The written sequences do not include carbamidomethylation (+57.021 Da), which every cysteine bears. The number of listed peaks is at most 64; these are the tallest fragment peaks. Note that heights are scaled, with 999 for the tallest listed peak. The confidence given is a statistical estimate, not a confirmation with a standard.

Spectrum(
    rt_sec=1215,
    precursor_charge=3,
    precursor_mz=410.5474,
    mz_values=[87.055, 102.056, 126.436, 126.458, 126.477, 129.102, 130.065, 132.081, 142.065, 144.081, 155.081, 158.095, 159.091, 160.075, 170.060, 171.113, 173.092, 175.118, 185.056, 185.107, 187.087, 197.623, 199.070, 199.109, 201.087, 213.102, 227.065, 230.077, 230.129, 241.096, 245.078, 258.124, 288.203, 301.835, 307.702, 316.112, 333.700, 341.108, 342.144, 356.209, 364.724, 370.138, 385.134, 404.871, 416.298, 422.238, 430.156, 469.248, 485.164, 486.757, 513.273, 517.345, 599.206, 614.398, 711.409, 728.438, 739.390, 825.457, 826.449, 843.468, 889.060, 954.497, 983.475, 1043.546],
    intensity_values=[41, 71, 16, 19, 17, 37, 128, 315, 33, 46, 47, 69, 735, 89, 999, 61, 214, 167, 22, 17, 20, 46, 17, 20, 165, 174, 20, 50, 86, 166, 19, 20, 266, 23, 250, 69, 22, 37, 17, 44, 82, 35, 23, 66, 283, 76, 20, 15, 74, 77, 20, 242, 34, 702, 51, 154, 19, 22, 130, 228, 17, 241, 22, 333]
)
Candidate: WAEDNPTKLR (prob. 99%)
Modified residues: none | Calculated monoisotopic mass: 1228.6200 Da | Error: +0.3 ppm | Explained intensity: 65% | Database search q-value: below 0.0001 | From protein: Calpain catalytic domain-containing protein (SMACR_04079, A0A8S8ZMG9) | Stretches of unproven order: none
Labelled peaks: N immonium 87.06 | E immonium 102.06 | W immonium 159.09 | internal-PT-CO 171.11 | internal-AE-CO 173.09 | y1+ 175.12 | internal-PT 199.11 | internal-AE 201.09 | internal-ED-H2O 227.07 | internal-DN 230.08 | a2+ 230.13 | internal-ED 245.08 | b2+ 258.12 | y2+ 288.20 | y5++ 307.70 | internal-AED 316.11 | y6-NH3++ 356.21 | y6++ 364.72 | parent-NH3+++ 404.87 | y3+ 416.30 | y7++ 422.24 | internal-AEDN 430.16 | y8++ 486.76 | y9-H2O++ 513.27 | y4+ 517.35 | b5-NH3+ 599.21 | y5+ 614.40 | y6-NH3+ 711.41 | y6+ 728.44 | y7-H2O+ 825.46 | y7+ 843.47 | y8-H2O+ 954.50 | y9+ 1043.55

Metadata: This one is from Sordaria macrospora. Conditions of this sample: strain: R19027 (wild type); genotype: wild type; genome: PRJNA391581; material: mycelium; time: 7 days; medium: BMM liquid medium; method: trypsin digestion, pH 8. Protease: trypsin.